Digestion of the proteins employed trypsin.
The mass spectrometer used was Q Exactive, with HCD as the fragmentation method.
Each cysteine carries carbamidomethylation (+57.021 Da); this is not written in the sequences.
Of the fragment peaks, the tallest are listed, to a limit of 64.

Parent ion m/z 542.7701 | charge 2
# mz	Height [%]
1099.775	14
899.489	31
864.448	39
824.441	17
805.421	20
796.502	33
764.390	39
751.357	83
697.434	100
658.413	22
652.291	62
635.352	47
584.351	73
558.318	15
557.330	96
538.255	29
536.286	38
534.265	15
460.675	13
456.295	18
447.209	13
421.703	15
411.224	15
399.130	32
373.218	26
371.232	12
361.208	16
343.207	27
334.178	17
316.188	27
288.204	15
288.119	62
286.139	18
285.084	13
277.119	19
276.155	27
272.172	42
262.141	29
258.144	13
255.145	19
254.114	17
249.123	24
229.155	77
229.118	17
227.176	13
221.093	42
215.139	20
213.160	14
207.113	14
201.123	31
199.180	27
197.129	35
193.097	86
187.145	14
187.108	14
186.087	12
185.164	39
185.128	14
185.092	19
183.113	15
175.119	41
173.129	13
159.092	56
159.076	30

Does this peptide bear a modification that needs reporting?
No.

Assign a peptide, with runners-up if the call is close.
GYIVNFDEK
Chance of being right: 99%

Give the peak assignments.
| m/z | ion |
|---|---|
| 193.10 | a2 |
| 221.09 | b2 |
| 258.14 | y2-H2O |
| 276.16 | y2 |
| 334.18 | b3 |
| 534.27 | parent-NH3^2 |
| 538.26 | y4 |
| 652.29 | y5 |
| 751.36 | y6 |
| 864.45 | y7 |

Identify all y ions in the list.
y2, y4, y5, y6 and y7.

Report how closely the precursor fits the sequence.
That is an error of +1.8 ppm, since the calculated m/z is 542.7691.

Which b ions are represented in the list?
b2 and b3.

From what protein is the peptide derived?
NADH dehydrogenase (Ubiquinone) (nueM, O66532), residues 47 to 55.